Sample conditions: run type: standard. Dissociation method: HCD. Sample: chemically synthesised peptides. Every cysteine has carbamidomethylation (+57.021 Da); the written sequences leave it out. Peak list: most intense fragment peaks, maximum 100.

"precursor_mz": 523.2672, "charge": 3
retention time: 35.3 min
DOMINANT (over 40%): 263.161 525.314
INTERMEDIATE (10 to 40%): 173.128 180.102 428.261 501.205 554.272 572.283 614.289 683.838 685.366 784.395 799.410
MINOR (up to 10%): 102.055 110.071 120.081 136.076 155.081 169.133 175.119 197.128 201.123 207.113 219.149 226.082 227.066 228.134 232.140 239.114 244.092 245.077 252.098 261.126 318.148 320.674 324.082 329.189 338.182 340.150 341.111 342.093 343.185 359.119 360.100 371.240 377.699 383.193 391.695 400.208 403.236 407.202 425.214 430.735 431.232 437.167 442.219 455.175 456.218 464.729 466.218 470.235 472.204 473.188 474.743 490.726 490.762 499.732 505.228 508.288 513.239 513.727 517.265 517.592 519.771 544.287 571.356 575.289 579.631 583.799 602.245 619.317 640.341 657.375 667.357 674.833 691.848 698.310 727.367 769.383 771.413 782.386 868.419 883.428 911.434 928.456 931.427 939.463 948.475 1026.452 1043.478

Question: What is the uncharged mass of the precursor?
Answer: The m/z less the proton mass (1.00728), all multiplied by 3, is 1566.780 Da.

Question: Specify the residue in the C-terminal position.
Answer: Residue: arginine (R).

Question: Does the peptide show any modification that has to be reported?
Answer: Nope.

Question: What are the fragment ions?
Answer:
175.119,y1+ +R
371.240,y3+ +PV
428.261,y4+ +G
525.314,y5+ +P
263.161,y5++
640.341,y6+ +D
320.674,y6++
769.383,y7+ +E
883.428,y8+ +N
442.219,y8++
239.114,b2+ +TH
338.182,b3+ +V
425.214,b4+ +S
572.283,b5+ +F
685.366,b6+ +L
343.185,b6++
799.410,b7+ +N
400.208,b7++
928.456,b8+ +E
464.729,b8++
1043.478,b9+ +D
508.288,y5-NH3+
407.202,b4-H2O+
554.272,b5-H2O+
667.357,b6-H2O+
782.386,b7-NH3+
391.695,b7-NH3++
911.434,b8-NH3+
456.218,b8-NH3++
1026.452,b9-NH3+
513.239,b9-H2O++
513.727,b9-NH3++
544.287,a5+
657.375,a6+
771.413,a7+
517.265,parent-H2O+++
517.592,parent-NH3+++
784.395,parent++
155.081,int PG
169.133,int PV-CO
197.128,int PV
226.082,int NE-H2O
227.066,int ED-H2O
228.134,int LN
244.092,int NE
245.077,int ED
341.111,int NED-H2O
359.119,int NED
472.204,int LNED
102.055,immonium E
110.071,immonium H
120.081,immonium F

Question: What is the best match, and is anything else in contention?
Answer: THVSFLNEDPGPVR
Conf.: very strong

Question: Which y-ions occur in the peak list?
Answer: y1, y3, y4, y5, y6, y7 and y8.

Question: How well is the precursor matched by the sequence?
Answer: +0.5 ppm, based on a calculated m/z of 523.2670.

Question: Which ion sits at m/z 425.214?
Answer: That peak, m/z 425.214, is b4+: the first 4 residues (THVS), charge 1+.

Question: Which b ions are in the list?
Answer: b2, b3, b4, b5, b6, b7, b8 and b9.